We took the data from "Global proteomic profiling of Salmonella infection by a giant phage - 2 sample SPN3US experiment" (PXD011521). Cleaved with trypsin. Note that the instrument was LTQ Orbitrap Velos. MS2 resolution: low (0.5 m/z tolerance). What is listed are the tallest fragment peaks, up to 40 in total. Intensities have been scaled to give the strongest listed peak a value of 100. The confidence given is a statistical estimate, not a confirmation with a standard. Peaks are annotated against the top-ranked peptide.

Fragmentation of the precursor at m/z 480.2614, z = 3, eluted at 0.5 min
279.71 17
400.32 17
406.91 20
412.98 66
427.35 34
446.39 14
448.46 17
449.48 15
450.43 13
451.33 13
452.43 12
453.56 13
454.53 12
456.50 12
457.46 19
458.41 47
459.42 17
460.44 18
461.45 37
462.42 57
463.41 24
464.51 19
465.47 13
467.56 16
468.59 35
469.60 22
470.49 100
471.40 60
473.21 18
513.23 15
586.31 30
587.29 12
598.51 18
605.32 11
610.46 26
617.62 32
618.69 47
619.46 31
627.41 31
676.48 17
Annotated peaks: 400.32 y(3) +RPK, 513.23 y(4) +L, 627.41 y(5) +N, 427.35 y(7)²⁺ +PE, 618.69 y(10)²⁺ +NRL, 412.98 y(10)³⁺, 676.48 y(11)²⁺ +D, 473.21 b(4), 586.31 b(5) +L, 406.91 b(7)²⁺ +PE, 598.51 b(10)²⁺ +NLR, 587.29 b(5) iso1
First choice: SDNRLPENLRPK (confident, 99%)
Modifications: none
Elemental formula: C60H103N21O20
Precursor mass error: -4.5 ppm
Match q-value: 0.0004
Measured neutral mass: 1437.762 Da
Order not shown by the fragments: N3-R4, P6-E7, P11-K12